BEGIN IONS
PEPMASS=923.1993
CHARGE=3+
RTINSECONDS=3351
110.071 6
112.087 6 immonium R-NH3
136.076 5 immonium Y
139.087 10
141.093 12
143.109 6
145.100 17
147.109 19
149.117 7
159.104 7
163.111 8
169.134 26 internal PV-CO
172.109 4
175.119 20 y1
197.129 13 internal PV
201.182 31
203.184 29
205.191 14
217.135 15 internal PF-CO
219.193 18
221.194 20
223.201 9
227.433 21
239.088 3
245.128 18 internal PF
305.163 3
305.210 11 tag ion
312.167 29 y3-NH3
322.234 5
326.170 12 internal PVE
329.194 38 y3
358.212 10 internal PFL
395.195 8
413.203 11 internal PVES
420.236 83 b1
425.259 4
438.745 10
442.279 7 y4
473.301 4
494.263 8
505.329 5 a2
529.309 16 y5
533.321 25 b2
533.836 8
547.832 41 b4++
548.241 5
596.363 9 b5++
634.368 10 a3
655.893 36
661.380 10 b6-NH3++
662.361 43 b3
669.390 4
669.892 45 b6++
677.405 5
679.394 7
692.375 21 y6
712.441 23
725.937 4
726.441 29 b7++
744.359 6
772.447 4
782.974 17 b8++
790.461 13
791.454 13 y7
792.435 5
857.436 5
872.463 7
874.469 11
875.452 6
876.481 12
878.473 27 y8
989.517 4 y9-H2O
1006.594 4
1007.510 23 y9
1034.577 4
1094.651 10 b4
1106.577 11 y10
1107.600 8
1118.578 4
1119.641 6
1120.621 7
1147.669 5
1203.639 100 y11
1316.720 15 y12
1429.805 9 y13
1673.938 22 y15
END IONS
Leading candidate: [+304.2054]-DLEK[+304.2054]PFLLPVESVYSIPGR 99%
Molecular formula: C115[13C]14H207N29[15N]2O35
Precursor mass error: -0.7 ppm
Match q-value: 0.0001
Measured neutral mass: 2766.576 Da
Order taken from the database: P17-G18

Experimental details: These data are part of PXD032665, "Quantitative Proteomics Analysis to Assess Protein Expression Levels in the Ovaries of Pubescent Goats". The sample was prepared from Capra hircus. Sample details: strain: Anhui white goat; material: ovary; itraq mix: prepubertal and pubertal ovaries. Digestion of the proteins employed trypsin. These spectra were measured on Q Exactive HF.